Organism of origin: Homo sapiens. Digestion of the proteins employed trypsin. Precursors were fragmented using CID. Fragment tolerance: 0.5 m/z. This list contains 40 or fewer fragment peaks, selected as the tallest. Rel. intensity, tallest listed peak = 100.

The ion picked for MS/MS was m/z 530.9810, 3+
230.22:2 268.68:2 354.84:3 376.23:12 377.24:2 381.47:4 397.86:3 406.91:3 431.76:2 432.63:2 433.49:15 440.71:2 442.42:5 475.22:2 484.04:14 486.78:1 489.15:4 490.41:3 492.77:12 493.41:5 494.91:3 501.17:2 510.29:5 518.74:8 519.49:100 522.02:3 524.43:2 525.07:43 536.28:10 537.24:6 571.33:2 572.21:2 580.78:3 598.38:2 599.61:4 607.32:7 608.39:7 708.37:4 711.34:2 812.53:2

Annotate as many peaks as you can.
y1 +K[TMT6plex] (376.23), y2 +C[Carbamidomethyl] (536.28), y2^2 (268.68), y3 +A (607.32), y4 +T (708.37), y4^2 (354.84), b6 (812.53), b6^2 (406.91), b7^2 +A (442.42), b8^2 +T (492.77), b6-H2O^2 (397.86), b7-H2O^2 (433.49), b8-H2O^2 (484.04), b9-H2O^2 (519.49), parent-H2O^3 (525.07), y1+i (377.24)

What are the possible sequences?
[TMT6plex]-LPSALTATAC[Carbamidomethyl]K[TMT6plex] 99%

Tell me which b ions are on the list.
b6, b7 and b8.